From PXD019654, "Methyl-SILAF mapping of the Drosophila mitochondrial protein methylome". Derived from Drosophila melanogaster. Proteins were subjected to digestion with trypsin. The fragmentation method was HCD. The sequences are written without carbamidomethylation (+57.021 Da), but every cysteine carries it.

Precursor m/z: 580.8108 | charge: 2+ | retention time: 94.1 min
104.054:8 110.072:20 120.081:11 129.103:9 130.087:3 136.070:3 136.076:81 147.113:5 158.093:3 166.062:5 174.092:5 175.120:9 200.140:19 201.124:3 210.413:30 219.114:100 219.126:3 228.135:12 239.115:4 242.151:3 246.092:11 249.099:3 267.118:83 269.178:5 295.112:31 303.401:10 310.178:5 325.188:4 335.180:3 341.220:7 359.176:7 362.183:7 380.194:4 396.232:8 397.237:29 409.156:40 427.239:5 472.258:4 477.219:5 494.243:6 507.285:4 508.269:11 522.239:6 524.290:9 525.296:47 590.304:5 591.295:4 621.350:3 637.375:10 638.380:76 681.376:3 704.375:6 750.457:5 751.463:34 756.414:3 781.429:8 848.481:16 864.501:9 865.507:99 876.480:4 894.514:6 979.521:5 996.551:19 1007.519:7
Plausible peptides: {"HEIPNLFYK": 0.85}
Modified residues: none
Elemental formula: C56H81N13O14
Theoretical neutral mass: 1159.6026 Da
Error: +3.8 ppm
Intensity explained: 17%
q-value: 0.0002
Protein's organism: Drosophila melanogaster
Termini: one end was not made by the enzyme
Residues whose order the peaks leave open: H1-E2, P4-N5
Peak annotations:
* 110.072 = Imm-H
* 120.081 = Imm-F
* 129.103 = y1-H2O
* 130.087 = y1-NH3
* 136.076 = Imm-Y
* 147.113 = y1
* 239.115 = a2
* 249.099 = b2-H2O
* 310.178 = y2
* 362.183 = b3-H2O
* 380.194 = b3
* 591.295 = b5
* 704.375 = b6
* 781.429 = y6
* 894.514 = y7